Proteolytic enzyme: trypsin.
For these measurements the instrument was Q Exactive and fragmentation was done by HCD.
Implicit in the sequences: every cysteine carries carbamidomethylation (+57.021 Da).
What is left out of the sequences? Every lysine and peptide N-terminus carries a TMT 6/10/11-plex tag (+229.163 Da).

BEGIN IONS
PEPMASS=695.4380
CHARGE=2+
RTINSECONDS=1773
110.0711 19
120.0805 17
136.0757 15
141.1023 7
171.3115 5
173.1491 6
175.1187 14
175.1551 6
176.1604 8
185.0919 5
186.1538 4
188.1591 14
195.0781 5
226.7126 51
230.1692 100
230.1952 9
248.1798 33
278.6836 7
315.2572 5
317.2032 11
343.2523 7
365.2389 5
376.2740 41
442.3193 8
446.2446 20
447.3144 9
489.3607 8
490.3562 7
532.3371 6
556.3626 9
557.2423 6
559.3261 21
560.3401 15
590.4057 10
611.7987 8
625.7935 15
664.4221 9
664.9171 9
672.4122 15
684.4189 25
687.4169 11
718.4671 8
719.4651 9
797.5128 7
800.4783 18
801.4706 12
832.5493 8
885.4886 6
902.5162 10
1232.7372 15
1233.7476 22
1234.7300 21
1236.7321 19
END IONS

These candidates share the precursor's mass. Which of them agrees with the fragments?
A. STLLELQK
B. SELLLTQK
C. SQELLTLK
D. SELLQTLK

D, peptide SELLQTLK.

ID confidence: 0.99
Fragment assignments: 230.1692 is cleaved tag | 317.2032 is b1 | 376.2740 is y1 | 446.2446 is b2 | 489.3607 is y2 | 559.3261 is b3 | 590.4057 is y3 | 672.4122 is b4 | 718.4671 is y4 | 800.4783 is b5 | 801.4706 is b5 13C